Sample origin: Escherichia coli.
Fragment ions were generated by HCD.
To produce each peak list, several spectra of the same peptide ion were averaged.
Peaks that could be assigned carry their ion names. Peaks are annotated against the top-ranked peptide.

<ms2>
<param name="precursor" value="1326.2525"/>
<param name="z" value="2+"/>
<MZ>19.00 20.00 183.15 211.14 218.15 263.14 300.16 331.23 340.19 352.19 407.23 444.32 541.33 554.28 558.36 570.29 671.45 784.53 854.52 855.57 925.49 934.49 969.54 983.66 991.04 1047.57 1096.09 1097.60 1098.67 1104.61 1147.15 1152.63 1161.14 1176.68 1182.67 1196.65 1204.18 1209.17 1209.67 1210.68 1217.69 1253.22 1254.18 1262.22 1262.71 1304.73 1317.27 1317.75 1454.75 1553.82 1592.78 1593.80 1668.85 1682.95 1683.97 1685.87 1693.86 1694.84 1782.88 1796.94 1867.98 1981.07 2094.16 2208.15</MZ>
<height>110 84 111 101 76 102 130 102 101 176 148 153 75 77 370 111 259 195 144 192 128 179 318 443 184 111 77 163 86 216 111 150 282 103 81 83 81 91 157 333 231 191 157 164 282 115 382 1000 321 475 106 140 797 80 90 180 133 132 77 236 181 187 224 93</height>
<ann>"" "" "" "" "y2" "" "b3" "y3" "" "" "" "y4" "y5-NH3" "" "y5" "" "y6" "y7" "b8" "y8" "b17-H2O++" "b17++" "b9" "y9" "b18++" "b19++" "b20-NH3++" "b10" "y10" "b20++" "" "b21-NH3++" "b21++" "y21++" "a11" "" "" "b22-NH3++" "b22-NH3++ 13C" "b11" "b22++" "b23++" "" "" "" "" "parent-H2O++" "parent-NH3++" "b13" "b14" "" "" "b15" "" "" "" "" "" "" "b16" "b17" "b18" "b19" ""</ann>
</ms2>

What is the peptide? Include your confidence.
VAELTALRDQIDEVDKALLNLLAK [99%]

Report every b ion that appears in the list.
b3, b8, b9, b10, b11, b13, b14, b15, b16, b17, b18, b19, b20, b21, b22 and b23.